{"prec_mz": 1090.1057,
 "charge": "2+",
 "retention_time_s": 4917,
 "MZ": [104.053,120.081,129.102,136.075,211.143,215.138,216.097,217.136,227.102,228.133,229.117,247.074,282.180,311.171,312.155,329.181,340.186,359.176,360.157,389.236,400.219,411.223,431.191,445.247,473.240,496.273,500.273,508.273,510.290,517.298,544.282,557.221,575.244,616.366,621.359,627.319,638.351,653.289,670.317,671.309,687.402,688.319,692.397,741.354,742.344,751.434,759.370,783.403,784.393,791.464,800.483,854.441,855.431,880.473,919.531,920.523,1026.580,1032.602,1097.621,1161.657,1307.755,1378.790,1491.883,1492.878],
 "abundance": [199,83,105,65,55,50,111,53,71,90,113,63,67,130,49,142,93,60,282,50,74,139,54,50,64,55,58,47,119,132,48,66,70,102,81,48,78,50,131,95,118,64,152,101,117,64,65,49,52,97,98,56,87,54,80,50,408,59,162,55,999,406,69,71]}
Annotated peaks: {"389.236": "y3 +LEK", "517.298": "y4 +Q", "616.366": "y5 +V", "687.402": "y6 +A", "800.483": "y7 +L", "1026.580": "y9 +PE", "1097.621": "y10 +A", "1307.755": "y12 +PL", "1378.790": "y13 +A", "1491.883": "y14 +L", "229.117": "b2 +LD", "360.157": "b3 +M", "473.240": "b4 +I", "129.102": "y1-H2O", "500.273": "y4-NH3", "670.317": "b6-H2O", "671.309": "b6-NH3", "783.403": "b7-H2O", "784.393": "b7-NH3", "854.441": "b8-H2O", "855.431": "b8-NH3", "445.247": "a4", "211.143": "int PL", "215.138": "int TL", "216.097": "int NT", "227.102": "int PE", "228.133": "int IN", "247.074": "int DM", "282.180": "int LAP", "311.171": "int INT-H2O", "329.181": "int INT", "340.186": "int PEL", "359.176": "int MIN", "400.219": "int NTLA", "411.223": "int LAPE", "508.273": "int PLAPE", "510.290": "int PELAV", "621.359": "int PLAPEL", "638.351": "int PELAVQ", "104.053": "immonium M", "1492.878": "y14 isotope"}
Top candidate: LDMINTLAPLAPELAVQLEK
Estimated confidence: 99%
Could also be: n/a
Modifications: none; Formula: C98H167N23O30S; Calculated monoisotopic mass: 2178.1970 Da; Matched intensity: 77%; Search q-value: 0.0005; From protein: Probable rRNA-processing protein EBP2 homolog (CG1542, Q9V9Z9); Residues: 70-89; Species: Drosophila melanogaster; Observed mass: 2178.197 Da; Order taken from the database: L1-D2, N5-T6, P9-L10, P12-E13, L18-K20

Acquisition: Species: Drosophila melanogaster. The sample: strain: w1118; material: ovary; genotype: wild type (control); time: 3-5 days old; treatment: Nxf3 immunoprecipitation; extract: anti-Nxf3 immunoprecipitate, on-bead trypsin digest. The enzyme used for digestion was trypsin. Spectra were acquired by HCD fragmentation; the instrument was Q Exactive HF.